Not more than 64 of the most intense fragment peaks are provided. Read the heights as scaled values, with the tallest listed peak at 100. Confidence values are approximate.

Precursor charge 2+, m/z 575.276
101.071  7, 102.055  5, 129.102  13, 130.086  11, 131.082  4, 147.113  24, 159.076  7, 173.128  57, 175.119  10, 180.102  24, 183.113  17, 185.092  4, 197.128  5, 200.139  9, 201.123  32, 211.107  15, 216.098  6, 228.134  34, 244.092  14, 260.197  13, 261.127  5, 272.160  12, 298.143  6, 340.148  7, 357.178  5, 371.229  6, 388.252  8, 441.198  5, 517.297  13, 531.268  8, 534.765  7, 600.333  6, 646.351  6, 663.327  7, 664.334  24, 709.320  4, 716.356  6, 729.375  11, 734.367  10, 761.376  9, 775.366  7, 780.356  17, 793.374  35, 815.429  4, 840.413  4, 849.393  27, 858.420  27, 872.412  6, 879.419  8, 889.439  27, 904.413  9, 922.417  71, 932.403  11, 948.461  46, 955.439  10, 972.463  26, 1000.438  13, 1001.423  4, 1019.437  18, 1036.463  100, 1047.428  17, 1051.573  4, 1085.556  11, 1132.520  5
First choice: INEEM(ox)EQLK
Probability correct: 99%
Calculated mass: 1148.5383 Da
Measured neutral mass: 1148.537 Da
Interpreted peaks:
immonium Q 101.071
immonium E 102.055
y1-H2O 129.102
y1-NH3 130.086
y1 147.113
a2 200.139
b2-NH3 211.107
int(NE-CO) 216.098
b2 228.134
int(NE) 244.092
y2 260.197
b3-NH3 340.148
b3 357.178
y3-NH3 371.229
y3 388.252
y4 517.297
y5-CH4SO 600.333
y5 664.334
y6-CH4SO 729.375
y6-H2O 775.366
y6 793.374
y7-CH4SO 858.420
y7-H2O 904.413
y7 922.417
y8-CH4SO 972.463
y8-NH3 1019.437
y8 1036.463

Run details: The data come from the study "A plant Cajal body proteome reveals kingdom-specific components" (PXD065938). The sample originates from Nicotiana benthamiana. Sample conditions: material: leaf nuclear fractions and isolated Cajal bodies; extract: fluorescence-activated sorted nuclei and particles, crosslink reversed; method: label-free, Orbitrap Exploris 480, top20 HCD; pooled peak list. The proteins were cleaved with trypsin. Where isotope peaks gave a fragment's charge, it was converted to its singly charged m/z.